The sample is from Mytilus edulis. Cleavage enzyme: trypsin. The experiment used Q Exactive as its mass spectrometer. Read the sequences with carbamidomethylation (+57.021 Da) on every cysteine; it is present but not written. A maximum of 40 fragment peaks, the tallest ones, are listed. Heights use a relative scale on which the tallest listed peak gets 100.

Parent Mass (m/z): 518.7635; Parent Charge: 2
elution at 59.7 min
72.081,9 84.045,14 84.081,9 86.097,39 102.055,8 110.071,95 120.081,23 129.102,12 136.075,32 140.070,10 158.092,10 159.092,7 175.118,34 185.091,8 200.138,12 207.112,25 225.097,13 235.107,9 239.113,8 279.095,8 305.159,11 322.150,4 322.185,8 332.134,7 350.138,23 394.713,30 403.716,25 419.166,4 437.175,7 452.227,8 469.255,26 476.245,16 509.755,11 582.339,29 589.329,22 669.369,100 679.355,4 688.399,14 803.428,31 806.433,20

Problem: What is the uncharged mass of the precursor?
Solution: Computed: 1035.512 Da. Method: (m/z − 1.00728) × 2.

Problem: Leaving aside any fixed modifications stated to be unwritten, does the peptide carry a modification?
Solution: No, none to report.

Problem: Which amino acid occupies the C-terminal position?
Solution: R, arginine.

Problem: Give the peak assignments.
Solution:
y5: 669.369
imm. H: 110.071
imm. L/I: 86.097
y1: 175.118
y6-H2O++: 394.713
y4: 582.339
y3: 469.255
y6++: 403.716
imm. F: 120.081
y6: 806.433
imm. E-H2O: 84.045
int HS: 225.097
p-H2O++: 509.755
y2-NH3: 305.159
y1-NH3: 158.092
int TH: 239.113
y3-NH3: 452.227
y2: 322.185
a1: 102.055
b4-H2O: 437.175

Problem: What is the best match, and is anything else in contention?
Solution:
1. ETHSIFFR	99%

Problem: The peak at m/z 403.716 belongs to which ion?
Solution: m/z 403.716 is assigned as y6++, that is, the last 6 residues (HSIFFR), charge 2+.

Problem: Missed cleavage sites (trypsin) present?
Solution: No, none.

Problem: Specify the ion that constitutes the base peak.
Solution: m/z: 669.369 | Ion: y5 | Description: the last 5 residues (SIFFR), charge 1+